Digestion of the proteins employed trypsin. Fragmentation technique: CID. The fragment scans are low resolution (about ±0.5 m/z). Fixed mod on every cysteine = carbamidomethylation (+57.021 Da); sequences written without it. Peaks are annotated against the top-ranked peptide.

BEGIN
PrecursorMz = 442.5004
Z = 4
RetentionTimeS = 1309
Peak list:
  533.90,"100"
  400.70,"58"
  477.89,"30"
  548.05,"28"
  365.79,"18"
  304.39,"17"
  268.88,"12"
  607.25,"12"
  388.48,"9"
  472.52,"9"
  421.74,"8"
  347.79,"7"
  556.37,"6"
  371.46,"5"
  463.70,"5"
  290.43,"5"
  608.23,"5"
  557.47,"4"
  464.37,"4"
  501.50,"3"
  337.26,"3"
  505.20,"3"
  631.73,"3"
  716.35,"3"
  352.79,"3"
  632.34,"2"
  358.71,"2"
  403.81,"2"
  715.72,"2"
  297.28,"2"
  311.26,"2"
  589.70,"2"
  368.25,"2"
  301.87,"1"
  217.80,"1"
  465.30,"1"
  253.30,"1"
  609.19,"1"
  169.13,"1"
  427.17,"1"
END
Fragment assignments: 548.05 is y10²⁺ | 365.79 is y10³⁺ | 631.73 is y12²⁺ +PA | 477.89 is y14³⁺ +PA | 501.50 is y15³⁺ +A | 533.90 is y16³⁺ +P | 337.26 is b4
Peptide matches:
- PAPAPAPAPAPAKPKEEK (high, 90%)
Modified residues: none; Formula: C81H131N21O23; Theoretical neutral mass: 1765.9727 Da; Cleavages seen: 5 of 17; Measured neutral mass: 1765.972 Da; Termini: one end was not made by the enzyme; Residues the ladder does not order: P1-A2, P5-A6, P7-A8, P9-K18